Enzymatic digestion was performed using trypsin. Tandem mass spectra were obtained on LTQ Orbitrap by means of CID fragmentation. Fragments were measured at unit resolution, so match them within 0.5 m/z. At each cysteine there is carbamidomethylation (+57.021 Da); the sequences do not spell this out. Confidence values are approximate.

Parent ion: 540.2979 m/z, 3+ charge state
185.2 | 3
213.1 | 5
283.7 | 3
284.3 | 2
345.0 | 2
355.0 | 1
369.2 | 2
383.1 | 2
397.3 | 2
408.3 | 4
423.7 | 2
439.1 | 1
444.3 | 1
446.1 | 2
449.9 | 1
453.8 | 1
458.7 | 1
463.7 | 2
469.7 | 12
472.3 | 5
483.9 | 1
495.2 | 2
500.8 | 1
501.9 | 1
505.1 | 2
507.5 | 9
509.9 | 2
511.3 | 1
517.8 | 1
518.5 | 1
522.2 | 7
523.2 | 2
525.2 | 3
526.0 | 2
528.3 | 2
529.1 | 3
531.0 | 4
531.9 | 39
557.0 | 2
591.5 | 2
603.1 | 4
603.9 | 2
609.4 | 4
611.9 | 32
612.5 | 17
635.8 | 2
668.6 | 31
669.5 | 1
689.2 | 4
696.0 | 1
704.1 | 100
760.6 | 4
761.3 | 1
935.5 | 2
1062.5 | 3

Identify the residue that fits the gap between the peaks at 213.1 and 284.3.
Between the peaks lies a gap of 71.2, matching alanine (A), for which the residue mass is 71.0.

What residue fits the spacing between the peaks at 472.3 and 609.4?
Spacing 137.1 -> histidine (H), residue mass 137.1.

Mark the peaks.
472.3 y4 | 609.4 y5 | 1062.5 y10 | 531.9 y10++ | 611.9 y11++ | 408.3 y11+++ | 668.6 y12++ | 704.1 y13++ | 469.7 y13+++ | 760.6 y14++ | 507.5 y14+++ | 213.1 b2 | 284.3 b3 | 185.2 a2 | 369.2 a4

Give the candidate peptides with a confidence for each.
VLALCPGEAVHPSLR
Probability: 99%

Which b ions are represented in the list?
b2 and b3.

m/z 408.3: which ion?
Peak at m/z 408.3, assigned y11+++: the last 11 residues (CPGEAVHPSLR), charge 3+.

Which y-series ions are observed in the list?
y4, y5, y10, y11, y12, y13 and y14.

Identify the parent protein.
Threonine synthase, putative (Tb07.26A24.1130, Q57X55), residues 620 to 634.